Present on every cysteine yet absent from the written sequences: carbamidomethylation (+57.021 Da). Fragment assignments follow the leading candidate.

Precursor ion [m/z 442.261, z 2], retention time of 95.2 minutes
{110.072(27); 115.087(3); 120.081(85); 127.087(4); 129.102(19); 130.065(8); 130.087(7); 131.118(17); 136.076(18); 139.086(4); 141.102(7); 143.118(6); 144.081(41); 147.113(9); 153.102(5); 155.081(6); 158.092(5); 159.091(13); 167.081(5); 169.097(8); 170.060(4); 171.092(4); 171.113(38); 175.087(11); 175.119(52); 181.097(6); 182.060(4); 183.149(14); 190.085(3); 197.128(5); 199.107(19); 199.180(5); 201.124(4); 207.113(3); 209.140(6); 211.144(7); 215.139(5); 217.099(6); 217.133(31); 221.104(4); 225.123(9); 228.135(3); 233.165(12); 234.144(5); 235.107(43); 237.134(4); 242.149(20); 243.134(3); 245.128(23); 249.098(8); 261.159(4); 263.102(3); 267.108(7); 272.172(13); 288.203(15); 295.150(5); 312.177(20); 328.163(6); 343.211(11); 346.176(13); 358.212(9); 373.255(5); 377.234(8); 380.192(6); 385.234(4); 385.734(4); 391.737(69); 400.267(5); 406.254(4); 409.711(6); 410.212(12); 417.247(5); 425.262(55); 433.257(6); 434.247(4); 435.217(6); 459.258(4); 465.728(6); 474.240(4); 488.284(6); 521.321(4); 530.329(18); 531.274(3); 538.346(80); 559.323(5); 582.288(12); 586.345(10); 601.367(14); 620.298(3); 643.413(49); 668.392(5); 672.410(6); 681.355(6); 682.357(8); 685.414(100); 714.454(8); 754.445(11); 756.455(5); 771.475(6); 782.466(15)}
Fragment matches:
imm. H	110.072
imm. F	120.081
y1-NH3+	158.092
a2+	171.113
y1+	175.119
b2-H2O+	181.097
b2+	199.107
int. PF-CO	217.133
int. FL-CO	233.165
int. PF	245.128
int. FL	261.159
y2-NH3+	295.150
y2+	312.177
b3-H2O+	328.163
y5++	343.211
b3+	346.176
int. PFL	358.212
y6++	391.737
y3+	425.262
prec-H2O++	433.257
b4+	459.258
y4-NH3+	521.321
y4+	538.346
y5-NH3+	668.392
y5+	685.414
y6+	782.466
Proposed sequence: TPFLLHR, 0.99
Mods: none
Molecular formula: C42H66N12O9
Calculated monoisotopic mass: 882.5076 Da
Cleavages seen: 6 of 6
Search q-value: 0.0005
Specificity: one end was not made by the enzyme
Order not shown by the fragments: none

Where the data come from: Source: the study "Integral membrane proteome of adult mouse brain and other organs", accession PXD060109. Sample from Mus musculus. Sample details: genotype: wild type; material: intestine; extract: integral membrane fraction (carbonate-extracted); time: adult. Proteolysis was carried out with trypsin.